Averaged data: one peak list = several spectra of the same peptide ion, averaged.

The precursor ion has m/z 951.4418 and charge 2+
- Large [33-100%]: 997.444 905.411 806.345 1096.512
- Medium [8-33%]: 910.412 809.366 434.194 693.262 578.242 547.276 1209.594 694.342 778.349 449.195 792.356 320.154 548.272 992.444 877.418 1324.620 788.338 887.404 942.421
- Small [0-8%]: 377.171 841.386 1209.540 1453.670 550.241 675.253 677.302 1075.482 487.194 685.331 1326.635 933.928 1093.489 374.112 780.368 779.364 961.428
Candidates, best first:
- GYVEEDLVSTDFLGDSR, 99%
Calculated mass: 1900.8691 Da
Share of listed intensity explained: 93%
Protein's organism: Zea mays
Fragment annotation: y3 +DSR (377.171) | y4 +G (434.194) | y5 +L (547.276) | y6 +F (694.342) | y7 +D (809.366) | y8 +T (910.412) | y9 +S (997.444) | y10 +V (1096.512) | y11 +L (1209.594) | y12 +D (1324.620) | y13 +E (1453.670) | y15 2+ +VE (841.386) | b3 +GYV (320.154) | b4 +E (449.195) | b5 +E (578.242) | b6 +D (693.262) | b7 +L (806.345) | b8 +V (905.411) | b9 +S (992.444) | b10 +T (1093.489) | b6-H2O (675.253) | b7-H2O (788.338) | b8-H2O (887.404) | b10-H2O (1075.482) | a5 (550.241) | a7 (778.349) | a8 (877.418) | precursor-H2O 2+ (942.421) | internal EED (374.112) | internal EEDL (487.194) | y5 13C (548.272) | a7 13C (779.364) | a7 13C2 (780.368)

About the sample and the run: The sample material stems from Zea mays. Tandem mass spectra were obtained by CID.